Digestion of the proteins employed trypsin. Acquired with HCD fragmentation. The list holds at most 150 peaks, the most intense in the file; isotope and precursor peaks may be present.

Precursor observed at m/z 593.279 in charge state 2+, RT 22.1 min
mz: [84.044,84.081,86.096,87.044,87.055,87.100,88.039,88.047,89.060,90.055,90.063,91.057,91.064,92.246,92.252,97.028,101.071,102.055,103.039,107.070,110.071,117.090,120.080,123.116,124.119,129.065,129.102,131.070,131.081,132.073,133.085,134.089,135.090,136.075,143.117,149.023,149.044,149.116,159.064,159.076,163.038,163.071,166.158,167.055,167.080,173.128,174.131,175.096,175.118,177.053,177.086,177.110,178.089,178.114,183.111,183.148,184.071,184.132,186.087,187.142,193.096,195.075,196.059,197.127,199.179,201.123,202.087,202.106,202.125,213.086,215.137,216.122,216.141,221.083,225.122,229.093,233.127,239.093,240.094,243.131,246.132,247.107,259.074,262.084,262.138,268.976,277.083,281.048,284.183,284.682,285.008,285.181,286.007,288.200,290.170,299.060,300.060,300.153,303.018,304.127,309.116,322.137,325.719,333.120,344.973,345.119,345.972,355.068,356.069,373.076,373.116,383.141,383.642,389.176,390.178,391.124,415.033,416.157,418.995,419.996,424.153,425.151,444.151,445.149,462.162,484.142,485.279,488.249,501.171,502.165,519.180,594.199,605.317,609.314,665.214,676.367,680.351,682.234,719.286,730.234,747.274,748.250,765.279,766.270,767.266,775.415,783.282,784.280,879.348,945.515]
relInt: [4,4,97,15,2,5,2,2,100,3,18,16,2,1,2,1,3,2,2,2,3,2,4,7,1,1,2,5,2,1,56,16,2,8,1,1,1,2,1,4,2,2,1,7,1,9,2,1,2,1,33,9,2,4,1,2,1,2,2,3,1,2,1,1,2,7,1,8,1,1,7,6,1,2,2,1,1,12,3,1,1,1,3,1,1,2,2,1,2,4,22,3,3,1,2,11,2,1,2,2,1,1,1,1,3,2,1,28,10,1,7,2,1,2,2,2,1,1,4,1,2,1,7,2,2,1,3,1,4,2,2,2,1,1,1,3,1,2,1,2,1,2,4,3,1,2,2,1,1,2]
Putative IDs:
#1 EM[Oxidation]NAGYTLISA (prob. 99%)
Modifications: oxidation on M2
Elemental formula: C50H80N12O19S
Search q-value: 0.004
Precursor neutral mass: 1184.543 Da
Peak assignments: y1 (90.055) | y2 (177.086) | y3 (290.170) | b2 (277.083) | b3 (391.124) | b4 (462.162) | b5 (519.180) | y2-H2O (159.076) | b2-CH4SO (213.086) | b2-H2O (259.074) | b3-H2O (373.116) | b4-H2O (444.151) | b5-H2O (501.171) | b6-NH3 (665.214) | b7-H2O (765.279) | b7-NH3 (766.270) | b8-NH3 (879.348) | a1 (102.055) | int. GYT-H2O (304.127) | int. GYT (322.137) | int. M[Oxidation]NA (333.120) | imm(E-H2O) (84.044) | imm(L/I) (86.096) | imm(N) (87.055) | imm(Y) (136.075) | imm(L/I) iso1 (87.100) | y2 iso1 (178.089)